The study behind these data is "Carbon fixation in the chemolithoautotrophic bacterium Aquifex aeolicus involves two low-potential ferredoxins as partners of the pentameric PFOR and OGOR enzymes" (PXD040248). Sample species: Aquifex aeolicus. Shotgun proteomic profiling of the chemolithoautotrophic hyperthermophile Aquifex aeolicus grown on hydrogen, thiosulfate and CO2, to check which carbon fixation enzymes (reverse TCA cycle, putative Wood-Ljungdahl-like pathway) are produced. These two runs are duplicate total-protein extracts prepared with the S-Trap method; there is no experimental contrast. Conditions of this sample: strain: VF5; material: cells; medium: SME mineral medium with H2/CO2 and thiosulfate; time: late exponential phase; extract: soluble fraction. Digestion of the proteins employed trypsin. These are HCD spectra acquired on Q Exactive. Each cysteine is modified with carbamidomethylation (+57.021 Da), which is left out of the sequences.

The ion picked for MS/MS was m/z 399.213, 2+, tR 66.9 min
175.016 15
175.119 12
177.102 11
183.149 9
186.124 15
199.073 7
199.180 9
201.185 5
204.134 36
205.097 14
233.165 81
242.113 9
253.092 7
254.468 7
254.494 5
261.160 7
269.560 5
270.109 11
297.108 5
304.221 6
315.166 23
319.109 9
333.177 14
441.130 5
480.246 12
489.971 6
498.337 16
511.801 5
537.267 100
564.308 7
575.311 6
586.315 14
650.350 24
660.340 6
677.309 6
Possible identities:
- FIGFEGK | 0.99
Chemical formula: C39H56N8O10 | Monoisotopic mass: 796.4119 Da | Bonds covered: 5 of 6 | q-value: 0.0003 | From protein: Uncharacterized protein (aq_121, O66521) | Position in protein: 116-122 | Protein's organism: Aquifex aeolicus | Neutral mass: 796.411 Da | Order taken from the database: G6-K7
Assigned peaks: y5 537.27, a2 233.17, y2 204.13, y6 650.35, y3-H2O 315.17, y2-H2O 186.12, int. GF 205.10, y3 333.18, y4 480.25, int. GF-CO 177.10, b2 261.16